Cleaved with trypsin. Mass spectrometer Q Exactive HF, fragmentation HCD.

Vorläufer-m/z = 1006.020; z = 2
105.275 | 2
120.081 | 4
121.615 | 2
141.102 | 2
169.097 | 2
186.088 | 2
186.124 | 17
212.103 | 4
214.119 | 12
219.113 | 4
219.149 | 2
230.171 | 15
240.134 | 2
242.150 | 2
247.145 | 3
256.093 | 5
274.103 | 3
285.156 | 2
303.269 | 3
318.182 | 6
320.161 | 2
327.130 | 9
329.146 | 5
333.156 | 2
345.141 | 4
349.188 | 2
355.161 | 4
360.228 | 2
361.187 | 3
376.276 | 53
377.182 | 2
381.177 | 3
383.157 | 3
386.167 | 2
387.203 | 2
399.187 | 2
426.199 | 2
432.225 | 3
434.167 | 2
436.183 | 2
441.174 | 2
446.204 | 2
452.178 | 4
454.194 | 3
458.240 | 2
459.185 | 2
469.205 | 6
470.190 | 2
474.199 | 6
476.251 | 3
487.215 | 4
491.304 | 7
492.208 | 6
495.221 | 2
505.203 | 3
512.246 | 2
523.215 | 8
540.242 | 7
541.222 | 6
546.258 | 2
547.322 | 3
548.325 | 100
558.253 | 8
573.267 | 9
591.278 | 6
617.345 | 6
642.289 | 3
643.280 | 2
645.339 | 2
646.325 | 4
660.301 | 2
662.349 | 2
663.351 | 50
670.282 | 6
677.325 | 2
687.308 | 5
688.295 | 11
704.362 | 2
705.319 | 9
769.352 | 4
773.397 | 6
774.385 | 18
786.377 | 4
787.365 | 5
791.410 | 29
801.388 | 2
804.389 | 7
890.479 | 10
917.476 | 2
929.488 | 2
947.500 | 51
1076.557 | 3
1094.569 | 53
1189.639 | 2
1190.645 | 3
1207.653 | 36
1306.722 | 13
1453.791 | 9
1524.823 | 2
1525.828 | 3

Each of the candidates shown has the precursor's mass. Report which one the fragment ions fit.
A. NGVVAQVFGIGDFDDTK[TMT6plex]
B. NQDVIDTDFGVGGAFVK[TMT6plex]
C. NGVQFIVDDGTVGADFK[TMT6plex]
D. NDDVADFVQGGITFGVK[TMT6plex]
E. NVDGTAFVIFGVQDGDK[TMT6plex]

E, sequence NVDGTAFVIFGVQDGDK[TMT6plex]. The matched b and y ions number 1 for A, 2 for B, 2 for C, 1 for D and 20 for E.

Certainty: secure, 99%
Annotated peaks: 548.325 [y3], 1094.569 [y8], 376.276 [y1], 947.500 [y7], 663.351 [y4], 1207.653 [y9], 791.410 [y5], 774.385 [y5-NH3], 186.124 [a2], 230.171 [whole tag], 1306.722 [y10], 214.119 [b2], 688.295 [b7-NH3], 890.479 [y6], 1453.791 [y11], 705.319 [b7], 558.253 [b6], 540.242 [b6-H2O], 804.389 [b8], 491.304 [y2], 469.205 [b5-H2O], 318.182 [internal-AFV], 773.397 [y5-H2O], 541.222 [b6-NH3], 687.308 [b7-H2O], 787.365 [b8-NH3], 329.146 [b3], 256.093 [internal-DGT-H2O], 219.113 [internal-AF], 646.325 [y4-NH3], 345.141 [internal-DGTA], 786.377 [b8-H2O], 487.215 [b5], 120.081 [Imm-F], 432.225 [internal-FGVQ], 1076.557 [y8-H2O], 274.103 [internal-DGT], 1525.828 [y12 iso1], 247.145 [internal-FV], 1190.645 [y9-H2O iso1], 1189.639 [y9-H2O], 917.476 [b9], 377.182 [internal-GTAF], 386.167 [b4], 320.161 [internal-TAF], 470.190 [b5-NH3], 360.228 [internal-FVI], 1524.823 [y12], 645.339 [y4-H2O], 929.488 [y7-H2O], 677.325 [a7], 219.149 [internal-FV-CO], 285.156 [internal-GVQ]